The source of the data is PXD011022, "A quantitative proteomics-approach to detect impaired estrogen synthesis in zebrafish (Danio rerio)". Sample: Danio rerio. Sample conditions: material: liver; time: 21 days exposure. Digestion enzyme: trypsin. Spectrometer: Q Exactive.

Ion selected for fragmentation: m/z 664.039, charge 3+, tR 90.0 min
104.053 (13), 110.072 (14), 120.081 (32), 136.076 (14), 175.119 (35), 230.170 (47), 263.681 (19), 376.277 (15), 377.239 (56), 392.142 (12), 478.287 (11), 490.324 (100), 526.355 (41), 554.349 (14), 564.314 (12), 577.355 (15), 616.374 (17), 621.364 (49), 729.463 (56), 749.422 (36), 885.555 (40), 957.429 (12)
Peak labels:
* 104.053 = imm(M)
* 120.081 = imm(F)
* 175.119 = y1
* 230.170 = whole tag
* 377.239 = b1
* 490.324 = b2
* 616.374 = y5
* 621.364 = b3
* 729.463 = y6
* 749.422 = b4
* 885.555 = y8
Peptide: [TMT6plex]-FLMQNNQGVLTLNIR, probability 99%
PTMs: a TMT 6/10/11-plex tag on the N-terminus | Calculated monoisotopic mass: 1989.1033 Da | Backbone bonds with an ion: 8 of 14 | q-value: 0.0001 | Order taken from the database: N5-Q7, G8-V9, T11-I14